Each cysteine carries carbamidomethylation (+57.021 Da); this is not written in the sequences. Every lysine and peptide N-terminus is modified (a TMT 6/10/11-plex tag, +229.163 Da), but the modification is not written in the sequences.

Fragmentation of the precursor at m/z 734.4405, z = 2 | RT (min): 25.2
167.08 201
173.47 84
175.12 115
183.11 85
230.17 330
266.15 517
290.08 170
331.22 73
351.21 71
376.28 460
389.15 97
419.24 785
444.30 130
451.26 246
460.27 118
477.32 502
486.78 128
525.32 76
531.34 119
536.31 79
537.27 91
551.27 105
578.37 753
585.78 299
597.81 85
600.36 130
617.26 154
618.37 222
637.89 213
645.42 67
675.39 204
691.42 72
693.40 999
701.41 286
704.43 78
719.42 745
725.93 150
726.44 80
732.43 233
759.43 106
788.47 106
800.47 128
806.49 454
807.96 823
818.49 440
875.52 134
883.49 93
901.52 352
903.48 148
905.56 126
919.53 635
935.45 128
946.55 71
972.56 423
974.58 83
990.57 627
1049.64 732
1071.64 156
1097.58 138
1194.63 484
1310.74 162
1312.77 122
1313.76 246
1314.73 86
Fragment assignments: 175.12 y1+ +R, 419.24 y3+ +PF, 1049.64 b5+, 525.32 b5++, 725.93 p-NH3++, 230.17 whole tag
Possible sequences:
#1 SIFKDPFR | moderate

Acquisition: Taxon: Chlamydomonas reinhardtii. Sample conditions: material: extracellular vesicles from culture medium. Digestion of the proteins employed trypsin. Recorded with HCD fragmentation (instrument: Orbitrap Fusion).